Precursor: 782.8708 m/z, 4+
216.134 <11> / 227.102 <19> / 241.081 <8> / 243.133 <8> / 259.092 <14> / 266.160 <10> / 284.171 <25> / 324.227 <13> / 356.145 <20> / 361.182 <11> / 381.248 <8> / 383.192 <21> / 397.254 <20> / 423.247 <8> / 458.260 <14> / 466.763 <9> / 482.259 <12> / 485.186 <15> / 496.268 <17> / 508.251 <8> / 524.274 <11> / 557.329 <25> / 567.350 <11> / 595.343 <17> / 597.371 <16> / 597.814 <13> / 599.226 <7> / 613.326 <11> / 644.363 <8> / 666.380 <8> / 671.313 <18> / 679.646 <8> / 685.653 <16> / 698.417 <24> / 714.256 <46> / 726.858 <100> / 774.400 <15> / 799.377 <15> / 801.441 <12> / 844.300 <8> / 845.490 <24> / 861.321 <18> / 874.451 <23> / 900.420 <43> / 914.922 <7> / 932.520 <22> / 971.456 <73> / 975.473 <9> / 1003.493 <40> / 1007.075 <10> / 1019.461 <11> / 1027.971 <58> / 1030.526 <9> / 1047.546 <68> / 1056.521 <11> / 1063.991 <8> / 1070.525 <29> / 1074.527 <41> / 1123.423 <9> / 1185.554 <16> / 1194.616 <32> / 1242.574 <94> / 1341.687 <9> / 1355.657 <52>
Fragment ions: 284.17 y2; 397.25 y3; 597.37 y5; 698.42 y6; 845.49 y7; 423.25 y7++; 932.52 y8; 466.76 y8++; 1047.55 y9; 524.27 y9++; 1194.62 y10; 597.81 y10++; 1341.69 y11; 914.92 y15++; 1027.97 y17++; 685.65 y17+++; 216.13 b2; 458.26 b4; 557.33 b5; 644.36 b6; 874.45 b8; 1003.49 b9; 1074.53 b10; 266.16 y2-H2O; 1030.53 y9-NH3; 1019.46 y17-NH3++; 1056.52 b10-H2O; 227.10 PE internal; 241.08 EE-H2O internal; 243.13 IE internal; 259.09 EE internal; 356.15 PEE internal; 485.19 PEEE internal; 599.23 PEEEN internal; 714.26 PEEEND internal
Matches: {"SKIEVSTEEAPEEENDFFN[Deamidated]SFTTVLHK": "99%"}
Molecular formula: C138H206N32O51 | Precursor error: +1.0 ppm | Protein: PHD finger protein 3 (PHF3, Q92576) | Taxon: Homo sapiens | Order taken from the database: S1-K2, I3-E4, T7-E8, P11-E12, E13-D16, T23-V24, H26-K27

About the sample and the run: Organism: Homo sapiens. Cleaved with trypsin. Data were collected with HCD fragmentation on Q Exactive.